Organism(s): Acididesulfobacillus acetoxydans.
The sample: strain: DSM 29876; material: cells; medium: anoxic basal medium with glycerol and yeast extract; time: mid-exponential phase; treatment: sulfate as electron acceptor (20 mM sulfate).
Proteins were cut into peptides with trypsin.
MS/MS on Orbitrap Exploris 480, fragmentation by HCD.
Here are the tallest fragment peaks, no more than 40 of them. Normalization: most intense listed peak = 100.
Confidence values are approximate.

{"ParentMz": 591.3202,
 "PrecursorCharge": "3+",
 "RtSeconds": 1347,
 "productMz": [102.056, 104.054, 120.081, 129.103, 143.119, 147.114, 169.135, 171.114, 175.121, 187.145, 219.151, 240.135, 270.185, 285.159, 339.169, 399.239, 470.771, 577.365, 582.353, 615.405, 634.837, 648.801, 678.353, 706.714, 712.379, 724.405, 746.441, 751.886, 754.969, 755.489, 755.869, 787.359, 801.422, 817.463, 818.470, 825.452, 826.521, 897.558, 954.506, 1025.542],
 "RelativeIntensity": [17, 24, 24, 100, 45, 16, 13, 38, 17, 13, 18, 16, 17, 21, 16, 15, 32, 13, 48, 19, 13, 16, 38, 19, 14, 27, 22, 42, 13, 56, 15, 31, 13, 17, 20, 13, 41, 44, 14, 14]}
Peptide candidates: {"GLVFSTDVQIHKQGKD": "90%"}
Modifications: none | Elemental formula: C78H126N22O25 | Mass error: +6.9 ppm | Share of listed intensity explained: 26% | Neutral mass: 1770.939 Da | Order not fixed by the main ion series: G1-L2, T6-I10, H11-D16
Fragment assignments: 120.08 [imm. F], 143.12 [a2], 171.11 [b2], 270.19 [b3], 399.24 [b4-H2O], 634.84 [y11²⁺], 678.35 [y12²⁺], 712.38 [y6], 751.89 [y13²⁺], 801.42 [y14²⁺]